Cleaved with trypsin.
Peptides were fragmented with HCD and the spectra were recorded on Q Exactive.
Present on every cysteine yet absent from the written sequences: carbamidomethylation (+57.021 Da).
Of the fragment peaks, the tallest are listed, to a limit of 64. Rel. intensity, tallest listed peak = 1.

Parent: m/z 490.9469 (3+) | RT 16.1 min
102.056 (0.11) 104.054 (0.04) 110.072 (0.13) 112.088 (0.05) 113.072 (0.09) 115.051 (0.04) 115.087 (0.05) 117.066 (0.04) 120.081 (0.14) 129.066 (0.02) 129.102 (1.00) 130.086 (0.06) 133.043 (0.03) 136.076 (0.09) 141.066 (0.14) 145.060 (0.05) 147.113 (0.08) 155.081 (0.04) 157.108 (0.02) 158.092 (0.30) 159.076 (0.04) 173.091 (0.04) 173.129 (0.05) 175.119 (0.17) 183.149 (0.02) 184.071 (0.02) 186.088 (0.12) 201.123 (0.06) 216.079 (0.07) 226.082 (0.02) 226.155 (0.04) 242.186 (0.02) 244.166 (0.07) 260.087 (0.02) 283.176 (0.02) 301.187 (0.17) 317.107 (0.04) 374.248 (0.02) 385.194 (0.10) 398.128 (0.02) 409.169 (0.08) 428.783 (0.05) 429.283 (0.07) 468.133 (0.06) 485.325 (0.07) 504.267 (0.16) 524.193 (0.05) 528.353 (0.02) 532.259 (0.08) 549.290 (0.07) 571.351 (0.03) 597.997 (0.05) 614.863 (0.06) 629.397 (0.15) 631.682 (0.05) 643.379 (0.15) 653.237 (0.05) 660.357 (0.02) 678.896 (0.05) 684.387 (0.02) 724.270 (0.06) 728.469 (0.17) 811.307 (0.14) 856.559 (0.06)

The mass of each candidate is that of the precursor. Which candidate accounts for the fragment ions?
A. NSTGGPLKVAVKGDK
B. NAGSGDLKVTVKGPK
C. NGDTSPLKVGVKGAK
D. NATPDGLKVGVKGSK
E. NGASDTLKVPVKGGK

B

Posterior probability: 0.99
Fragment annotation:
y1-18: 129.102
y1-17: 130.086
y1: 147.113
a2: 158.092
b2: 186.088
b3-17: 226.082
y2-18: 226.155
y2: 244.166
internal-SGD: 260.087
y3-18: 283.176
y3: 301.187
internal-GSGD: 317.107
y8(2+): 428.783
y4: 429.283
y9(2+): 485.325
y5: 528.353
y11(2+): 571.351
y12(2+): 614.863
y6: 629.397
y13(2+): 643.379
y14(2+): 678.896
y7: 728.469
y8: 856.559